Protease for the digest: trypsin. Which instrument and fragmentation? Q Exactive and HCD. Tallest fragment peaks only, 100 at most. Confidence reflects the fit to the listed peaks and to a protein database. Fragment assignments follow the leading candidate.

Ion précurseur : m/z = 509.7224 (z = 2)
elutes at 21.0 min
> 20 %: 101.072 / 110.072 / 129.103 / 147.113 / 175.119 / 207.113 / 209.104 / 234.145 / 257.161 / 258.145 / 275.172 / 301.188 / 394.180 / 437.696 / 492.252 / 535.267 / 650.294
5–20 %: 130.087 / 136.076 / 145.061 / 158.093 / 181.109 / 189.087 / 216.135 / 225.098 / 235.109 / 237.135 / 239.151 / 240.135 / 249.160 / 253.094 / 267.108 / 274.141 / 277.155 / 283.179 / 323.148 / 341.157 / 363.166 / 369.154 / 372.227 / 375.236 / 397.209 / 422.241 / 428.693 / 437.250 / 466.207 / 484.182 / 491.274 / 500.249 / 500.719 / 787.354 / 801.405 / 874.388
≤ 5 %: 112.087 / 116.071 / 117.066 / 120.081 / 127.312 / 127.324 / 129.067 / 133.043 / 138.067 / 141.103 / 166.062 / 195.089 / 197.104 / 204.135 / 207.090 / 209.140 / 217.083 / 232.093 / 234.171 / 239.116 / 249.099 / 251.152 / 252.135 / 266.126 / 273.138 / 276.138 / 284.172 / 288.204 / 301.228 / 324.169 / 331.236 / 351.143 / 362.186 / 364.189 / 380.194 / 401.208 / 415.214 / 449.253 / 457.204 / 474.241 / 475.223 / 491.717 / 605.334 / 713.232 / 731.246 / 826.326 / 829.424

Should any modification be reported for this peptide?
Yes. The peptide carries the following: carbamidomethylation on C6.

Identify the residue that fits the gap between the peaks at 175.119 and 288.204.
Between the peaks lies a gap of 113.085, matching leucine or isoleucine (L/I), for which the residue mass is 113.084.

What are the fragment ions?
175.119 y1, 288.204 y2, 375.236 y3, 535.267 y4, 650.294 y5, 787.354 y6, 394.180 y6++, 874.388 y7, 437.696 y7++, 466.207 y8++, 145.061 b2, 232.093 b3, 369.154 b4, 484.182 b5, 731.246 b7, 158.093 y1-NH3, 428.693 y7-H2O++, 457.204 y8-H2O++, 351.143 b4-H2O, 713.232 b7-H2O, 117.066 a2, 341.157 a4, 500.719 parent-H2O++, 110.072 imm(H), 112.087 imm(R-NH3), 133.043 imm(C(cam))

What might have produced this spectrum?
SGSHDC[+57.0215]SIR
How sure: 98%
Could also be: n/a

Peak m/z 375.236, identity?
The ion observed at m/z 375.236 is y3. It represents the last 3 residues (SIR), charge 1+.